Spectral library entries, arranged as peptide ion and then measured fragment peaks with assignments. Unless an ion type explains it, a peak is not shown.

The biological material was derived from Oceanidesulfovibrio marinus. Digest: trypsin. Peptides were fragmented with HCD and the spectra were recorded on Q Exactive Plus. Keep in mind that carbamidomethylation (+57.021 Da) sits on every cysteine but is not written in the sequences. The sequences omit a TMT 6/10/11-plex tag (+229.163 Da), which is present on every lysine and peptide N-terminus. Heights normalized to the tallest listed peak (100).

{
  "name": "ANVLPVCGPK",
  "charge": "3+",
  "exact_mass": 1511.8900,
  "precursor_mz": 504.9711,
  "peak_mz": [133.043,155.081,169.133,190.064,197.128,218.059,230.170,237.167,260.105,265.678,301.206,315.111,337.180,345.693,357.158,376.275,387.255,395.226,414.180,415.249,443.754,473.328,486.323,512.338,513.317,514.317,530.349,599.409,627.401,672.369,673.353,690.379,724.453,789.447,795.528,823.521,886.499],
  "height": [20,2,38,3,20,8,19,28,2,4,4,1,2,10,9,42,1,2,1,25,12,51,21,2,3,100,55,6,95,1,4,49,5,7,3,10,15],
  "annotation": ["immonium C(cam)","int. GP","int. PV-CO","int. CG-CO","int. PV","int. CG","cleaved tag","y2 2+","int. VC","y3 2+","b1","int. CGP","y4-NH3 2+","y4 2+","int. PVC","y1","a2","y5 2+","int. PVCG","b2","y6 2+","y2","a3","y3-H2O","y3-NH3","b3","y3","a4","b4","y4-H2O","y4-NH3","y4","b5","y5","a6","b6","y6"]
}
P(correct): 99%

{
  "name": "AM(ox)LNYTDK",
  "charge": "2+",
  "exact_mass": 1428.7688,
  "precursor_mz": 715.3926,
  "peak_mz": [230.170,273.212,301.207,376.275,384.243,448.242,491.302,497.329,592.349,611.370,683.392,706.387,706.884,755.415,869.455,982.542,990.507,1054.505,1065.578],
  "height": [10,2,5,15,2,1,2,1,2,1,100,2,2,1,2,2,4,3,2],
  "annotation": ["cleaved tag","a1","b1","y1","b2-CH4SO","b2","y2","b3-CH4SO","y3","b4-CH4SO","prec-CH4SO 2+","prec-H2O 2+","prec-NH3 2+","y4","y5","y6","b7-CH4SO","b7","y7-CH4SO"]
}
P(correct): 99%

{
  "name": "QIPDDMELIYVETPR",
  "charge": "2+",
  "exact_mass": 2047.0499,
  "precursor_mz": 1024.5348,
  "peak_mz": [112.087,136.076,158.092,175.119,213.087,230.170,255.145,263.138,272.171,326.170,330.233,356.192,358.228,373.219,443.317,471.312,502.261,588.196,601.330,683.392,764.393,798.419,877.474,929.459,990.563,1015.523,1016.017,1058.499,1119.600,1171.587,1250.645,1284.674,1365.669,1447.722,1546.804,1577.749,1675.840,1690.829],
  "height": [2,4,2,9,2,29,12,2,20,3,13,3,100,17,26,90,4,2,3,15,9,18,3,2,6,6,10,6,2,7,13,6,11,3,2,45,3,8],
  "annotation": ["immonium R-NH3","immonium Y","y1-NH3","y1","int. PD","cleaved tag","y2-NH3","int. YV","y2","int. IPD","a1","y3-NH3","b1","y3","a2","b2","y4","int. PDDME","y5","b4","y6","b5","y7","b6","y8","prec-H2O 2+","prec-NH3 2+","b7","y9","b8","y10","b9","y11","b10","b11","y13","b12","y14"]
}
P(correct): 99%

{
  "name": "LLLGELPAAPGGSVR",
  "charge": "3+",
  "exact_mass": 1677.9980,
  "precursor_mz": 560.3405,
  "peak_mz": [102.055,141.102,155.081,157.108,158.092,169.097,175.119,183.149,187.071,211.144,212.102,230.170,240.134,274.187,282.180,286.661,299.135,300.156,315.258,322.179,343.253,398.203,406.224,418.240,456.337,475.261,554.304,555.287,569.422,572.314,626.327,626.443,643.352,714.389,727.491,755.486,794.414,811.441,840.576,850.562,868.570,924.527,1036.661,1107.690],
  "height": [9,21,1,1,2,49,14,1,11,1,1,7,29,2,1,32,1,1,2,3,8,2,18,3,15,12,2,5,16,85,2,17,22,18,13,100,1,52,5,1,43,1,2,1],
  "annotation": ["immonium E","int. PA-CO","int. PG","y1-H2O","y1-NH3","int. PA","y1","int. LP-CO","int. GE","int. LP","int. PGG","cleaved tag","int. PAA","y2","int. LPA","y6 2+","int. PGGS","int. LGE","a1","y7 2+","b1","int. PGGSV","y9 2+","y4","b2","y5","y6-H2O","y6-NH3","b3","y6","y7-NH3","b4","y7","y8","a5","b5","y9-NH3","y9","a6","b6-H2O","b6","y10","b8","b9"]
}
P(correct): 99%